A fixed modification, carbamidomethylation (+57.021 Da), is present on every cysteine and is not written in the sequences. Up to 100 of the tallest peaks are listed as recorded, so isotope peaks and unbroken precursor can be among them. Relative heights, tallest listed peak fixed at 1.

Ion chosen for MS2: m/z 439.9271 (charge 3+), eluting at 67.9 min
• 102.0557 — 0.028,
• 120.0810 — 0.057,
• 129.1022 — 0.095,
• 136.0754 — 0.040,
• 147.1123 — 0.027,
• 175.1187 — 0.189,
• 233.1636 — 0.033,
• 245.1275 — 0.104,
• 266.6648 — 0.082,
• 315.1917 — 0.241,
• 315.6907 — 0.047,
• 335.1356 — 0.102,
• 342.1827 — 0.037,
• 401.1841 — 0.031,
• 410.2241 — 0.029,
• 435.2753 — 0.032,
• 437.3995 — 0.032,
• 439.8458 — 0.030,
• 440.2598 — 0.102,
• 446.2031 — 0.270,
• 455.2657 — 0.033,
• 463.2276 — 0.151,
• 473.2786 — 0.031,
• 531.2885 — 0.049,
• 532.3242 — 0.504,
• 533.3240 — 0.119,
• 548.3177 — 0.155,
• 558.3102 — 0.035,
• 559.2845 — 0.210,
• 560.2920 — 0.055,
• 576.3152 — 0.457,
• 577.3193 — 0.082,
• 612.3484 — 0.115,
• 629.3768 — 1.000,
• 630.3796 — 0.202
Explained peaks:
* 175.1187 = y1
* 435.2753 = y3
* 532.3242 = y4
* 266.6648 = y4++
* 629.3768 = y5
* 315.1917 = y5++
* 463.2276 = b4
* 576.3152 = b5
* 612.3484 = y5-NH3
* 446.2031 = b4-NH3
* 559.2845 = b5-NH3
* 548.3177 = a5
* 245.1275 = internal PF
* 335.1356 = internal GYN
* 342.1827 = internal PPF
* 455.2657 = internal LPPF
* 120.0810 = immonium F
* 136.0754 = immonium Y
* 315.6907 = y5++ 13C
* 533.3240 = y4 13C
* 560.2920 = b5-NH3 13C
* 577.3193 = b5 13C
* 630.3796 = y5 13C
Candidate peptides:
#1 KGYNLLPPFIR [0.99]
Modifications: none
Elemental formula: C64H100N16O14
Theoretical neutral mass: 1316.7605 Da
Matched intensity: 89%
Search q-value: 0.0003
Taxon: Dreissena polymorpha
Precursor neutral mass: 1316.759 Da
Residues the ladder does not order: K1-N4, F9-I10

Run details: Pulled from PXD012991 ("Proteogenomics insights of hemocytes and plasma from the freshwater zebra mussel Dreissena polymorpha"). Biological source: Dreissena polymorpha. The protein sample was treated with trypsin for digestion. For these measurements the instrument was Q Exactive.